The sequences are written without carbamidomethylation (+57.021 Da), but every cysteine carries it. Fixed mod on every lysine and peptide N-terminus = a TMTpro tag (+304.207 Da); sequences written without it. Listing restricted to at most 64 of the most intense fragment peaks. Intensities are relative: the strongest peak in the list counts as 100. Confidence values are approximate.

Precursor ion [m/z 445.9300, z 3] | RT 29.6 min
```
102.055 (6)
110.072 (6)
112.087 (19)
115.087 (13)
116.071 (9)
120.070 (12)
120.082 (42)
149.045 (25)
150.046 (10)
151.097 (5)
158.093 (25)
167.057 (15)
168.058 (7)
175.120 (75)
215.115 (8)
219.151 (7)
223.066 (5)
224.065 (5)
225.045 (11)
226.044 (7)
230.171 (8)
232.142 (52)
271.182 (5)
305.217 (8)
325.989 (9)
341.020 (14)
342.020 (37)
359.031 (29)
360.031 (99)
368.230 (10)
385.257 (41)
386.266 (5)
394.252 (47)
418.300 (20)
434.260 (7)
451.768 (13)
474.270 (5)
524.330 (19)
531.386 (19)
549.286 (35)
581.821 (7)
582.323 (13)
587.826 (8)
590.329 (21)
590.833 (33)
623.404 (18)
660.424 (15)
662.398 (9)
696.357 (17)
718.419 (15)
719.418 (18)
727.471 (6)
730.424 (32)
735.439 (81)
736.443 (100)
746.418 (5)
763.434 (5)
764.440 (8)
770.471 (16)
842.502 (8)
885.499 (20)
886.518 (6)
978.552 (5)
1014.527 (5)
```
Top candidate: EDFVRPLR (99%)
Formula: C54[13C]7H99N15[15N]2O16
Monoisotopic mass: 1334.7631 Da
Bonds covered: 6 of 7
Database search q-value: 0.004
Protein match: NFX1-type zinc finger-containing protein 1 (Znfx1, Q8R151)
Residues: 371-378
Organism: Mus musculus
Measured neutral mass: 1334.768 Da
Stretches of unproven order: P6-L7
Fragment assignments: y1+ 175.12, y6++ 394.25, immonium F 120.08, y3+ 385.26, b2+ 549.29, y1-NH3+ 158.09, y7-NH3+ 885.50, immonium R-NH3 112.09, y4-NH3+ 524.33, y5-NH3+ 623.40, b3+ 696.36, y6-NH3+ 770.47, y7++ 451.77, y3-NH3+ 368.23, whole tag 305.22, b1+ 434.26, immonium E 102.06, y4++ 271.18

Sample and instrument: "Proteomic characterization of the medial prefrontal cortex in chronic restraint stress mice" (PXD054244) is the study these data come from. Sample organism: Mus musculus. Conditions of this sample: material: medial prefrontal cortex. Proteolysis was carried out with trypsin. The data come from Orbitrap Fusion Lumos.